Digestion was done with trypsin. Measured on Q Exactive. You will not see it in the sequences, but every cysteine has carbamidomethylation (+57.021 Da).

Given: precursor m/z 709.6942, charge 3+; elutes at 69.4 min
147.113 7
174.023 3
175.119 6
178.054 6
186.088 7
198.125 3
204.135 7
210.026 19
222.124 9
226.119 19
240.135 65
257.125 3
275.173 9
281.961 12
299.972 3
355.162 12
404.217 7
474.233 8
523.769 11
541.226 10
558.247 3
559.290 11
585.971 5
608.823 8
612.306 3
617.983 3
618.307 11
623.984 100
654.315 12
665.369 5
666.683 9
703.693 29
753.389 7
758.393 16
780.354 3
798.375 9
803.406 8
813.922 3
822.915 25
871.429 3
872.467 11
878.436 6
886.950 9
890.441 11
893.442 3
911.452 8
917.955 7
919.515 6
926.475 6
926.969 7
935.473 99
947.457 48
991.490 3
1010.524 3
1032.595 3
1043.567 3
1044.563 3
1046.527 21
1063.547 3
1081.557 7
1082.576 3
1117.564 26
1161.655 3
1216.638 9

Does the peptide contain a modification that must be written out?
No, none.

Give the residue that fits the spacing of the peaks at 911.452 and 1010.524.
Subtraction gives 99.072, which matches the residue mass of valine (V) (99.068).

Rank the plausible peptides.
1. EKPQEGEIVAVGSGARDEAGK (confidence 99%)

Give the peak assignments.
y(1) at 147.113; y(2) at 204.135; y(3) at 275.173; y(4) at 404.217; y(8) at 803.406; y(9) at 890.441; y(10) at 947.457; y(10) 2+ at 474.233; y(11) at 1046.527; y(11) 2+ at 523.769; y(12) at 1117.564; y(12) 2+ at 559.290; y(13) at 1216.638; y(13) 2+ at 608.823; y(14) 2+ at 665.369; y(16) 2+ at 758.393; y(17) 2+ at 822.915; y(18) 2+ at 886.950; y(19) 2+ at 935.473; y(19) 3+ at 623.984; y(20) 3+ at 666.683; b(5) at 612.306; b(7) at 798.375; b(8) at 911.452; b(9) at 1010.524; b(10) at 1081.557; b(18) 2+ at 926.969; y(17)-H2O 2+ at 813.922; y(18)-NH3 2+ at 878.436; y(19)-H2O 2+ at 926.475; b(2)-H2O at 240.135; b(7)-H2O at 780.354; b(8)-H2O at 893.442; b(10)-H2O at 1063.547; b(18)-H2O 2+ at 917.955; prec-H2O 3+ at 703.693; internal PQ-CO at 198.125; internal PQ at 226.119; internal PQE at 355.162; internal PQEGE at 541.226; internal PQEGEI at 654.315